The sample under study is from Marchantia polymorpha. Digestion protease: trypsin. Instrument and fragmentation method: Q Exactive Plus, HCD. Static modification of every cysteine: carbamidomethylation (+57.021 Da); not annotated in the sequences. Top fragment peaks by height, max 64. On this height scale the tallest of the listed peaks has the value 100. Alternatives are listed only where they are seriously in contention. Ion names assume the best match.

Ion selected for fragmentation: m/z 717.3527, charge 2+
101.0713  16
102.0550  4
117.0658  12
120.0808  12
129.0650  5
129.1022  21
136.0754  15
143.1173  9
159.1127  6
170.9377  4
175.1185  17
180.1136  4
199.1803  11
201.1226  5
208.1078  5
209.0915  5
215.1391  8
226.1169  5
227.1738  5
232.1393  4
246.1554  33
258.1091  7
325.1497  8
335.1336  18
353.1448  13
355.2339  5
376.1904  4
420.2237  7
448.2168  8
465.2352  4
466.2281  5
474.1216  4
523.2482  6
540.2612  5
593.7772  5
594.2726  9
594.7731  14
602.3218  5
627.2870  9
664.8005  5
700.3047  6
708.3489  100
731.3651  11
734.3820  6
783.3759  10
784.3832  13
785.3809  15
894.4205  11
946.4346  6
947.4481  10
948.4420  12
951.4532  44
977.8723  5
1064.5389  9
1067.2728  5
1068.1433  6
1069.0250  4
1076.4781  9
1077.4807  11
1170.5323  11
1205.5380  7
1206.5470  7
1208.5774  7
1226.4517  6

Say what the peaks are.
a1 (101.0713), Imm-E (102.0550), Imm-Y (136.0754), y1 (175.1185), int. SL (201.1226), b2-H2O (208.1078), b2-NH3 (209.0915), b2 (226.1169), y2 (246.1554), b4-NH3 (353.1448), b5-NH3 (466.2281), b6-NH3 (523.2482), y5 (602.3218), precursor-H2O(2+) (708.3489), y6 (731.3651), y7 (894.4205), y8 (951.4532), y9 (1064.5389), b11-H2O (1170.5323), y11 (1208.5774)

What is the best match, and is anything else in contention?
1. QPGSLGYEIQDAR (firm, 99%)

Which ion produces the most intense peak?
It is precursor-H2O(2+) at m/z 708.3489: the whole peptide after loss of water.

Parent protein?
Alpha-galactosidase (AXG93_1793s1220, A0A176WG39), residues 251 to 263; it is shared, with other genes numbering 1.